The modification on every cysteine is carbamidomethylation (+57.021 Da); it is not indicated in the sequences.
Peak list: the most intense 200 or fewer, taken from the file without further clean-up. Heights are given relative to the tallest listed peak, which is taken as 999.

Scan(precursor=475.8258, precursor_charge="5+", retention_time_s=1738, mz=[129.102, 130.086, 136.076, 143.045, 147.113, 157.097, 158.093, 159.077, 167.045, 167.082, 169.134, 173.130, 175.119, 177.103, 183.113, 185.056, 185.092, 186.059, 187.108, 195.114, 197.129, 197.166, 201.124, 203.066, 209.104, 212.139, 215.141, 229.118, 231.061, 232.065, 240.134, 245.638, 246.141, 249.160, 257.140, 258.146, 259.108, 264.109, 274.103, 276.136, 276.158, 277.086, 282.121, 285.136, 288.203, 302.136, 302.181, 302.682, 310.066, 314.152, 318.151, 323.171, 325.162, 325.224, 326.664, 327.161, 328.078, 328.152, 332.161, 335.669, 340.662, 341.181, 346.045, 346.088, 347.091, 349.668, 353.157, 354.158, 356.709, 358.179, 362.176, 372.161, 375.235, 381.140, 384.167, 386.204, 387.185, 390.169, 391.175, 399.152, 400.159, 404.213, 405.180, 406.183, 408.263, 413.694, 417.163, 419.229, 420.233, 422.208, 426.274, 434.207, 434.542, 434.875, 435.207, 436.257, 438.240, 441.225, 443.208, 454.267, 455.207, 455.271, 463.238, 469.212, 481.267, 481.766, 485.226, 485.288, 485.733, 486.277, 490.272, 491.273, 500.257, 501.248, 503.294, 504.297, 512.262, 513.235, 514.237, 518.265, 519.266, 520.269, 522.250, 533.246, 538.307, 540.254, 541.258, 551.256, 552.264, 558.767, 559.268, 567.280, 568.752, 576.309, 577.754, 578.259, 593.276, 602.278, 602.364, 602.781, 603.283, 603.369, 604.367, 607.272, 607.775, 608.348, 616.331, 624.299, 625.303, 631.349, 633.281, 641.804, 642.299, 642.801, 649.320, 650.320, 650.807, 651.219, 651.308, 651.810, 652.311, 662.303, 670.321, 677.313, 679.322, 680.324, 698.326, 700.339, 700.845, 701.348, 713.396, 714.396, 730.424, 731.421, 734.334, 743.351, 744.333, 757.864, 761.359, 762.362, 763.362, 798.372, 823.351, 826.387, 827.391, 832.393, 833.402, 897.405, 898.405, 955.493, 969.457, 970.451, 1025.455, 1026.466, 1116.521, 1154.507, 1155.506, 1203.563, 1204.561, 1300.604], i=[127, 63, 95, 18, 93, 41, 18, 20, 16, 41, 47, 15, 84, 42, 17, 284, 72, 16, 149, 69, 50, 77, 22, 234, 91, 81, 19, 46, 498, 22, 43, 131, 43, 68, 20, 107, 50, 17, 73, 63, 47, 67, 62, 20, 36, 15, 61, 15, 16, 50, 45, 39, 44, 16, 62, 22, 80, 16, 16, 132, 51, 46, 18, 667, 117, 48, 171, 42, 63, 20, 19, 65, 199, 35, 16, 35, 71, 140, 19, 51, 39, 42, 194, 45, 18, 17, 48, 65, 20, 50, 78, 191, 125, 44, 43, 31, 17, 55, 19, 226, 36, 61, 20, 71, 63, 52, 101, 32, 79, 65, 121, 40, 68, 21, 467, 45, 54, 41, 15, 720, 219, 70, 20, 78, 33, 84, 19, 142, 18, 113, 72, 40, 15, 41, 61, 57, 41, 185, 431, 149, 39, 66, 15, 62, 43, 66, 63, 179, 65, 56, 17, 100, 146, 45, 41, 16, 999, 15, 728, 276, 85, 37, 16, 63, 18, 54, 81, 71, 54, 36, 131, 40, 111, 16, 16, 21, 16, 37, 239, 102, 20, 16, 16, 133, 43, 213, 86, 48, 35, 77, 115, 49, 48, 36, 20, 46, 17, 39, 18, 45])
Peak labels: 129.102 [y1-H2O] | 130.086 [y1-NH3] | 136.076 [imm. Y] | 147.113 [y1] | 212.139 [b2-CH4SO] | 258.146 [y2-H2O] | 259.108 [b2-NH3] | 276.136 [b2] | 276.158 [y2] | 314.152 [int(PSF-H2O)] | 332.161 [int(PSF)] | 341.181 [b3-CH4SO] | 346.088 [int(DDD)] | 347.091 [int(DDD) isotope] | 372.161 [int(M(+15.99)EI-H2O)] | 386.204 [y3-H2O] | 387.185 [y3-NH3] | 390.169 [int(M(+15.99)EI)] | 391.175 [int(M(+15.99)EI) isotope] | 404.213 [y3] | 405.180 [b3] | 406.183 [b3 isotope] | 434.207 [y11+++] | 434.542 [y11+++ isotope] | 434.875 [y11+++ 2nd isotope] | 435.207 [y11+++ 3rd isotope] | 454.267 [b4-CH4SO] | 455.271 [b4-CH4SO isotope] | 485.226 [y8++] | 490.272 [a4] | 491.273 [a4 isotope] | 500.257 [b4-H2O] | 518.265 [b4] | 519.266 [b4 isotope] | 520.269 [b4 2nd isotope] | 540.254 [int(PSFHA)] | 541.258 [int(PSFHA) isotope] | 558.767 [y9++] | 559.268 [y9++ isotope] | 567.280 [y4] | 593.276 [y10-H2O++] | 602.278 [y10++] | 602.781 [y10++ isotope] | 603.283 [y10++ 2nd isotope] | 607.272 [y5-NH3] | 624.299 [y5] | 625.303 [y5 isotope] | 631.349 [b5] | 641.804 [y11-H2O++] | 642.299 [y11-NH3++] | 642.801 [y11-NH3++ isotope] | 650.807 [y11++] | 651.308 [y11++ isotope] | 651.810 [y11++ 2nd isotope] | 652.311 [y11++ 3rd isotope] | 677.313 [int(PSFHAH)] | 700.339 [y12++] | 700.845 [y12++ isotope] | 701.348 [y12++ 2nd isotope] | 743.351 [y6-H2O] | 744.333 [y6-NH3] | 757.864 [y13++] | 761.359 [y6] | 762.362 [y6 isotope] | 763.362 [y6 2nd isotope] | 832.393 [y7] | 833.402 [y7 isotope] | 969.457 [y8] | 1116.521 [y9] | 1203.563 [y10] | 1204.561 [y10 isotope] | 1300.604 [y11]
Plausible peptides: {"KM(+15.99)EIIDDDVPSFHAHGYQEK": "99%"}
Mods: oxidation on M2
Elemental formula: C104H155N27O35S
Calculated mass: 2374.0900 Da
Precursor error: +1.1 ppm
Cleavages seen: 17 of 19
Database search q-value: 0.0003
From protein: Beta-crystallin B2 (CRYBB2, P43320)
Location: 121-140
Species: Homo sapiens
Observed mass: 2374.093 Da
Order not fixed by the main ion series: K1-M2

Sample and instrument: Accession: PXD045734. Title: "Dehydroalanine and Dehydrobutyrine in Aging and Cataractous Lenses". Sampled organism(s): Homo sapiens. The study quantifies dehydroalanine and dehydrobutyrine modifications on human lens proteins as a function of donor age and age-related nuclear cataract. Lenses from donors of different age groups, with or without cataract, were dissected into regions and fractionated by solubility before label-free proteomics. The sample: material: lens fiber cells; extract: urea-insoluble fraction. The protease here was trypsin. Fragment spectra were generated by HCD and measured on Q Exactive.